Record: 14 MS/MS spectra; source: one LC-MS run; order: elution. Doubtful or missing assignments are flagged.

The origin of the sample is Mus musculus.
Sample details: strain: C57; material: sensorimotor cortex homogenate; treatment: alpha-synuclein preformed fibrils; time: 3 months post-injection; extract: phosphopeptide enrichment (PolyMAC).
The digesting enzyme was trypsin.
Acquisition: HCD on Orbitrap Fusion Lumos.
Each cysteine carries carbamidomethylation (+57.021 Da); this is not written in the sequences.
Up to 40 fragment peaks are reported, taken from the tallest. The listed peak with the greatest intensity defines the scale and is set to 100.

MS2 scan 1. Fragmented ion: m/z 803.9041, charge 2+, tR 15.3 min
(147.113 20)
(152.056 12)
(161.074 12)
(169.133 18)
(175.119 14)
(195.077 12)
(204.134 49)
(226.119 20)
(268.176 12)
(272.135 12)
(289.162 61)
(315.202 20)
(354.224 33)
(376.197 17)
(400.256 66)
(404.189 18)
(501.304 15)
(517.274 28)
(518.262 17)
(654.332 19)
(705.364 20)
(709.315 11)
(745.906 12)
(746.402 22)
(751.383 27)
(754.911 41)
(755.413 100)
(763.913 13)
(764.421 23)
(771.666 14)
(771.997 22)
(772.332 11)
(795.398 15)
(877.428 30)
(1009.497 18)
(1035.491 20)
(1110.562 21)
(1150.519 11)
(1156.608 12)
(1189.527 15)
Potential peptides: {"KRS[Phospho]PTENVNTPVGK": 0.85}
Intensity explained: 29%
Matched peaks:
147.113 → y1
204.134 → y2
268.176 → b2-17
354.224 → b3-98
400.256 → y4
501.304 → y5
754.911 → precursor-98^2+
795.398 → precursor-17^2+
1189.527 → b10-18

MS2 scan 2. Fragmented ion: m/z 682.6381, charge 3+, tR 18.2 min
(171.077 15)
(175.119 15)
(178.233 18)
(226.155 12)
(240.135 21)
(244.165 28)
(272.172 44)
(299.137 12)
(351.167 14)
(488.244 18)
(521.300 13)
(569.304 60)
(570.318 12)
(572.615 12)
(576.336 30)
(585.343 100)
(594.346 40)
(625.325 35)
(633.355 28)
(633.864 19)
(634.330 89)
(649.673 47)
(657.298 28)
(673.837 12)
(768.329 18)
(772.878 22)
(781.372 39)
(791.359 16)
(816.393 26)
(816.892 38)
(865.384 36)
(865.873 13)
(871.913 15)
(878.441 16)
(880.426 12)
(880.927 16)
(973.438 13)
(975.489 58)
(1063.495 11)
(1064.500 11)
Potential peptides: {"STQSGSERAS[Phospho]PPPDAPEPR": 0.75, "STQSGS[Phospho]ERASPPPDAPEPR": 0.20}
Positional isomers that this scan does not fully resolve.
Matched peaks (top candidate):
171.077 → b2-18
175.119 → y1
272.172 → y2
299.137 → b3-18
488.244 → y9^2+
569.304 → y5
772.878 → y15-98^2+
781.372 → y7
816.393 → y16-98^2+
816.892 → y16-98^2+ iso1
865.384 → y16^2+
878.441 → y8
880.426 → y17-98^2+
880.927 → y17-98^2+ iso1
973.438 → b10-98
975.489 → y9

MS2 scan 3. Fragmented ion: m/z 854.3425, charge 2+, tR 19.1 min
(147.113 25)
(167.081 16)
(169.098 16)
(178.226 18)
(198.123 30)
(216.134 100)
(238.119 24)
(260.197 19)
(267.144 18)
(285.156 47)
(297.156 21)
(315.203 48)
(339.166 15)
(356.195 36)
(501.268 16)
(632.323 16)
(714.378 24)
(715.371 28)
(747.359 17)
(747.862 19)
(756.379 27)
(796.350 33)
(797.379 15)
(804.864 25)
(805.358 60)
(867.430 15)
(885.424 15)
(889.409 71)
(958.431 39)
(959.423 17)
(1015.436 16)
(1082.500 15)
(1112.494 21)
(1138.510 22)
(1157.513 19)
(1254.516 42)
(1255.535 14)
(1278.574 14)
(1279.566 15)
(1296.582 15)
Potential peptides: {"SKS[Phospho]APTS[Phospho]PCDQELK": 0.75, "S[Phospho]KSAPTS[Phospho]PCDQELK": 0.20}
Positional isomers that this scan does not fully resolve.
Matched peaks (top candidate):
147.113 → y1
169.098 → int AP
198.123 → b2-18
216.134 → b2
260.197 → y2
285.156 → b3-98
356.195 → b4-98
632.323 → y5
805.358 → precursor-98^2+
889.409 → y7
958.431 → y8-98
1254.516 → y10

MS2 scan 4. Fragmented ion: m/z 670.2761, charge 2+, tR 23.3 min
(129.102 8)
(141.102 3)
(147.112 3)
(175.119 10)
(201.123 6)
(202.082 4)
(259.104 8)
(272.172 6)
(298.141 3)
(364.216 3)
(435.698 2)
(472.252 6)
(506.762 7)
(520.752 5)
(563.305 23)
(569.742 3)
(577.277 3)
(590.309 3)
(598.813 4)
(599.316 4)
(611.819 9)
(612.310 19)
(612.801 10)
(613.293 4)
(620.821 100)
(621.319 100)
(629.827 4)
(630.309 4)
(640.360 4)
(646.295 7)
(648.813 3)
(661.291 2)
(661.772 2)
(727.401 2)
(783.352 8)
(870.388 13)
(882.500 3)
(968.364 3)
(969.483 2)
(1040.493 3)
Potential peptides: {"SNGLSHS[Phospho]WSER": 0.95}
Intensity explained: 17%
Matched peaks:
175.119 → y1
202.082 → b2
259.104 → b3
435.698 → y7-98^2+
520.752 → y9-98^2+
569.742 → y9^2+
577.277 → y4
646.295 → y5-98
783.352 → y6-98
870.388 → y7-98
968.364 → y7
1040.493 → y9-98

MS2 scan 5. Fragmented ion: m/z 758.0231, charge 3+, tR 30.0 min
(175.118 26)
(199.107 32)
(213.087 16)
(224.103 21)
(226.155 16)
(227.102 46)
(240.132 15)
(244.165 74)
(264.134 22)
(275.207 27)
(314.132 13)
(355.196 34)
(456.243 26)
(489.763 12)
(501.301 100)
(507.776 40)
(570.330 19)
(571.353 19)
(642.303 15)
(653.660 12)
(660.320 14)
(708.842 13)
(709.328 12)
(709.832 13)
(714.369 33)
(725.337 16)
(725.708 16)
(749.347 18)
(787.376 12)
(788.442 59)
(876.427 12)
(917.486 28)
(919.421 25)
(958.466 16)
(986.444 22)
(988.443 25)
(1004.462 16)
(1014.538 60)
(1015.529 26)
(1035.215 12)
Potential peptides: {"ATS[Phospho]PPHLDGTSNPESTVPEKK": 0.50, "AT[Phospho]SPPHLDGTSNPESTVPEKK": 0.15, "ATSPPHLDGTS[Phospho]NPESTVPEKK": 0.15, "ATSPPHLDGT[Phospho]SNPESTVPEKK": 0.10}
Positional isomers that this scan does not fully resolve.
Matched peaks (top candidate):
275.207 → y2
314.132 → int PES
355.196 → int PEK
501.301 → y4
507.776 → y9^2+
788.442 → y7
917.486 → y8
958.466 → y18-17^2+
1014.538 → y9

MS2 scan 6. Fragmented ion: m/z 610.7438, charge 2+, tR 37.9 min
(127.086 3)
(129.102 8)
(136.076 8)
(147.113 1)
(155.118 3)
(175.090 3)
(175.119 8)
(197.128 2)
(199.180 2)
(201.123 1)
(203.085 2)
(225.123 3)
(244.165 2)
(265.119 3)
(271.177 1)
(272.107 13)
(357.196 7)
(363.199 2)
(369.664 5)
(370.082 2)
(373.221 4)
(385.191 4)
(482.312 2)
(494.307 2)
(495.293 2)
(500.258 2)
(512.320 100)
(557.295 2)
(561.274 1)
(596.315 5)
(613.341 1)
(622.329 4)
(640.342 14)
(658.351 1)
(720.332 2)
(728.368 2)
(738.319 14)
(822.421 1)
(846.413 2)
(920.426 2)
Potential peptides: {"AMS[Phospho]IPTS[Phospho]PTR": 0.85, "AMS[Phospho]IPT[Phospho]SPTR": 0.15}
Positional isomers that this scan does not fully resolve.
Intensity explained: 29%
Matched peaks (top candidate):
175.090 → a2
175.119 → y1
203.085 → b2
272.107 → b3-98
369.664 → y6^2+
370.082 → b3
373.221 → y3
385.191 → b4-98
640.342 → y6-98
738.319 → y6
920.426 → y8-98

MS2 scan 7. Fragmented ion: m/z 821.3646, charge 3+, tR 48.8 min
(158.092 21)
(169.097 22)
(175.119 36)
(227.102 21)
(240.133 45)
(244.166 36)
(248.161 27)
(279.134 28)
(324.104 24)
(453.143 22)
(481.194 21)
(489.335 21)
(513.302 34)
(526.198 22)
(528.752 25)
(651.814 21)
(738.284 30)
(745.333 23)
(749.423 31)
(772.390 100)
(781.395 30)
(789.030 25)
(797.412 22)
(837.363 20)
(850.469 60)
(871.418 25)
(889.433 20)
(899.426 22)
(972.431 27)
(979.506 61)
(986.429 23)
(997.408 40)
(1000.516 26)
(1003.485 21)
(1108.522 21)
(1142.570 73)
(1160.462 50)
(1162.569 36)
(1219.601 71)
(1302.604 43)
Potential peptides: {"TTRS[Phospho]PDTSAYCYETMEKITK": 0.70, "TT[Phospho]RSPDTSAYCYETMEKITK": 0.15, "T[Phospho]TRSPDTSAYCYETMEKITK": 0.10}
Positional isomers that this scan does not fully resolve.
Matched peaks (top candidate):
248.161 → y2
453.143 → int CYE
489.335 → y4
526.198 → b4
651.814 → y10^2+
738.284 → b6
749.423 → y6
850.469 → y7
899.426 → b9-98
979.506 → y8
997.408 → b9
1142.570 → y9
1160.462 → b10
1302.604 → y10

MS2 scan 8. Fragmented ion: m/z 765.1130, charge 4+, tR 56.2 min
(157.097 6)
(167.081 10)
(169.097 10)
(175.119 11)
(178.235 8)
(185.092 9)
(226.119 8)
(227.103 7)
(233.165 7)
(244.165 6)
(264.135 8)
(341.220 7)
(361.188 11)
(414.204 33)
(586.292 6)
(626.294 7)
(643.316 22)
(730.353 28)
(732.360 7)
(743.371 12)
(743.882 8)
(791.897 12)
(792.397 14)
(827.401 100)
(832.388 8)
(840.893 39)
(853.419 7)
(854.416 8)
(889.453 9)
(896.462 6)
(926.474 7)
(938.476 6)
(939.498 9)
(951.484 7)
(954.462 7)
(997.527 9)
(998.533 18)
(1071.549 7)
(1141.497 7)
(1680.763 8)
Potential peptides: {"SSGNPS[Phospho]PPALGEGPRPVPPPCVPSGGGAPER": 0.35, "S[Phospho]SGNPSPPALGEGPRPVPPPCVPSGGGAPER": 0.10, "SS[Phospho]GNPSPPALGEGPRPVPPPCVPSGGGAPER": 0.10}
Positional isomers that this scan does not fully resolve.
Matched peaks (top candidate):
157.097 → int PS-28
167.081 → int PS-18
169.097 → int PA
175.119 → y1
185.092 → int PS
226.119 → int GAP
227.103 → int PE
414.204 → y9^2+
586.292 → y6
626.294 → y7-17
643.316 → y7
730.353 → y8
791.897 → b17-98^2+
792.397 → b17-98^2+ iso1
827.401 → y9
832.388 → b17-17^2+
840.893 → b17^2+
926.474 → y10
1680.763 → b17

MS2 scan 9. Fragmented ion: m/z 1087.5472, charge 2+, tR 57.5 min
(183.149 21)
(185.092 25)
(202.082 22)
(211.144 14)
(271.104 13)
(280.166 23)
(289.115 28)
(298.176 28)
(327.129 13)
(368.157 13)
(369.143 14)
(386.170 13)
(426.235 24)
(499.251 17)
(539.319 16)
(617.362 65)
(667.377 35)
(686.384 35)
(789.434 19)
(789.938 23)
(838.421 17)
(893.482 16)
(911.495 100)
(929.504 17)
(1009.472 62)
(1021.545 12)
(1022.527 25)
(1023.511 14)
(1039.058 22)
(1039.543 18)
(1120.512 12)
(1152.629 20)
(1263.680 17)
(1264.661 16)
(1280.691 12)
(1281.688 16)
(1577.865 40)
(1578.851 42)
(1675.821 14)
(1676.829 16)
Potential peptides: {"SNSPLPSIQLQPQS[Phospho]PSASKK": 0.95}
Intensity explained: 75%
Matched peaks:
183.149 → int PL-28
185.092 → int SP
202.082 → b2
211.144 → int PL
271.104 → b3-18
280.166 → int SPL-18
289.115 → b3
298.176 → int SPL
368.157 → b4-18
369.143 → b4-17
386.170 → b4
426.235 → int PSIQ
499.251 → b5
539.319 → int PSIQL
617.362 → y6
667.377 → int PSIQLQ
686.384 → y7-98
789.434 → y15-98^2+
789.938 → y15-98^2+ iso1
838.421 → y15^2+
911.495 → y9-98
1009.472 → y9
1120.512 → y10-17
1152.629 → y11-98
1280.691 → y12-98
1281.688 → y12-98 iso1
1577.865 → y15-98

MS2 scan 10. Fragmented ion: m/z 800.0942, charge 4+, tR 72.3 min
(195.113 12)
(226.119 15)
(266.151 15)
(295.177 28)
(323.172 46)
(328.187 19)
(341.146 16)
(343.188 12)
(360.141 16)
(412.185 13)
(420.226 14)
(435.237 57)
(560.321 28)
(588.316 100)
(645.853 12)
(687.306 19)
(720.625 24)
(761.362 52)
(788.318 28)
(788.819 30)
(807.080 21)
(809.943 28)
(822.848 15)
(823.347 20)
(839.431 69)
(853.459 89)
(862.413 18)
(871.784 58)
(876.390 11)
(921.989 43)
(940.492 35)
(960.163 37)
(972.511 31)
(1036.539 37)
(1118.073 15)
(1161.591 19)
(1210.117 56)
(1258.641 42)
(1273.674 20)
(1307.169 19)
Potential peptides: {"VDIITEEMPENALPS[Phospho]DEDDKDPNDPYR": 0.60}
Matched peaks:
328.187 → b3
412.185 → y10^3+
435.237 → y3
761.362 → y6
822.848 → y14-98^2+
823.347 → y14-98^2+ iso1
876.390 → y7

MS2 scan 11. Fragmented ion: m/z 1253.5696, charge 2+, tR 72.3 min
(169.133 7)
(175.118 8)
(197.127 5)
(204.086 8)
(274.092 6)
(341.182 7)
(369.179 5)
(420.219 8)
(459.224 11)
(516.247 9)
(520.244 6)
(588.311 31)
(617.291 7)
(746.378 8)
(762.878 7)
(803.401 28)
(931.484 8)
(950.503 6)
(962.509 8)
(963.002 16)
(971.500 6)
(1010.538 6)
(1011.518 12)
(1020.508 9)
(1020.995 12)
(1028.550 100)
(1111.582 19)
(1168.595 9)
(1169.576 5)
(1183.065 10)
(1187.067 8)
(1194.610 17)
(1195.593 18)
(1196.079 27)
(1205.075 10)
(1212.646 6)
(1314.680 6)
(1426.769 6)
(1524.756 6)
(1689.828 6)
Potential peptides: {"GMYDGPVFDLTTT[Phospho]PKGGTPAGSTR": 0.90}
Intensity explained: 60%
Matched peaks:
169.133 → int PV-28
175.118 → y1
197.127 → int PV
369.179 → int DGPV
420.219 → y4
459.224 → int PVFD
588.311 → y6
746.378 → y8
762.878 → y15^2+
803.401 → y9
931.484 → y10
971.500 → y20-98^2+
1010.538 → y11-18
1011.518 → y11-17
1020.508 → y20^2+
1028.550 → y11
1111.582 → y12-98
1212.646 → y13-98
1426.769 → y15-98
1524.756 → y15

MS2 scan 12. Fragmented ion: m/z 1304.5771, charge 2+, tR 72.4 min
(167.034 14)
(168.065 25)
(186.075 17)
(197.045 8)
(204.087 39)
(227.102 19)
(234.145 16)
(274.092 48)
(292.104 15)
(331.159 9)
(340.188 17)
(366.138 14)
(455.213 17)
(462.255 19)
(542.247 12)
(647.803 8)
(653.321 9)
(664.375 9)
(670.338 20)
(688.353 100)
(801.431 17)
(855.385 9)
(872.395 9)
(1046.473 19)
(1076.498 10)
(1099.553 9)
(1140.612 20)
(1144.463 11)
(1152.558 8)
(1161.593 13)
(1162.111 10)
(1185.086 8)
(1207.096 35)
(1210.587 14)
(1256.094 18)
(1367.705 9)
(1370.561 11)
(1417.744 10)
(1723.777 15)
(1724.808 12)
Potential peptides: {"T[Phospho]PQPCSRPAS[Phospho]PEPELLPELDSK": 0.70, "T[Phospho]PQPCS[Phospho]RPASPEPELLPELDSK": 0.10, "TPQPCS[Phospho]RPAS[Phospho]PEPELLPELDSK": 0.05}
Positional isomers that this scan does not fully resolve.
Matched peaks (top candidate):
234.145 → y2
331.159 → y3-18
340.188 → int PEL
455.213 → int PELD
462.255 → y4
542.247 → int PELDS
670.338 → y6-18
688.353 → y6
801.431 → y7
1140.612 → y10
1144.463 → b10-98
1370.561 → b12-98

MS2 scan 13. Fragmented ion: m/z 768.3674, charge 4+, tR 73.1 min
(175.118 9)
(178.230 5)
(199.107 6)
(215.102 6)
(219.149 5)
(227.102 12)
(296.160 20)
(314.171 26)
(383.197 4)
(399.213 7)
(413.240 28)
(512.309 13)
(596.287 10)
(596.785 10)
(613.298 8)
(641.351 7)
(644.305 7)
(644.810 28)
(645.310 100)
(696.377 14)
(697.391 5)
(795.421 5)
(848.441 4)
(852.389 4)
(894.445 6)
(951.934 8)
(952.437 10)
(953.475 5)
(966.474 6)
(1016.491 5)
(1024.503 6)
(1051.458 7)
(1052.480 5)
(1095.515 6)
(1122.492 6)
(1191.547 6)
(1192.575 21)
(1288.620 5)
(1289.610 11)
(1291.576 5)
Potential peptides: {"[Acetyl]-ATVVVEATEPEPSGSIGNPAASTS[Phospho]PSLSHR": 0.75, "[Acetyl]-ATVVVEATEPEPSGSIGNPAAS[Phospho]TSPSLSHR": 0.10, "[Acetyl]-ATVVVEATEPEPSGSIGNPAAST[Phospho]SPSLSHR": 0.05}
Positional isomers that this scan does not fully resolve.
Matched peaks (top candidate):
175.118 → y1
215.102 → b2
296.160 → b3-18
314.171 → b3
399.213 → y3
413.240 → b4
512.309 → b5
641.351 → b6
696.377 → y6
795.421 → b8-18
951.934 → y19^2+
952.437 → y19^2+ iso1
953.475 → y9-98
1024.503 → y10-98
1051.458 → y9
1122.492 → y10

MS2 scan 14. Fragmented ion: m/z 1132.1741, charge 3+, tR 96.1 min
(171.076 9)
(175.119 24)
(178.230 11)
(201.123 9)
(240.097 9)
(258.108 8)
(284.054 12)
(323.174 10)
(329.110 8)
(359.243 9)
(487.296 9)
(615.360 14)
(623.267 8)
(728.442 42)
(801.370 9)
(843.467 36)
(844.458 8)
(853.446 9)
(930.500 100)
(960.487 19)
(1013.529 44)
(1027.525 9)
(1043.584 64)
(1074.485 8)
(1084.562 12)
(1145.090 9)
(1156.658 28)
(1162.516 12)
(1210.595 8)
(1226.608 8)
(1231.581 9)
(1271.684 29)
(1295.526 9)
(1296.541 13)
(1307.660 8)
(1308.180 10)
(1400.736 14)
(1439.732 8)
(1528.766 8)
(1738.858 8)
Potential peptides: {"TS[Phospho]SGSDTDIYSFHSATEQEDLLSDIQQAIR": 0.20, "TSSGSDTDIYS[Phospho]FHSATEQEDLLSDIQQAIR": 0.20, "TSSGS[Phospho]DTDIYSFHSATEQEDLLSDIQQAIR": 0.15, "TSSGSDT[Phospho]DIYSFHSATEQEDLLSDIQQAIR": 0.10}
Positional isomers that this scan does not fully resolve.
Matched peaks (top candidate):
171.076 → b2-98
175.119 → y1
201.123 → int LS
258.108 → b3-98
359.243 → y3
487.296 → y4
615.360 → y5
728.442 → y6
843.467 → y7
930.500 → y8
1027.525 → y18^2+
1043.584 → y9
1156.658 → y10
1271.684 → y11
1400.736 → y12
1528.766 → y13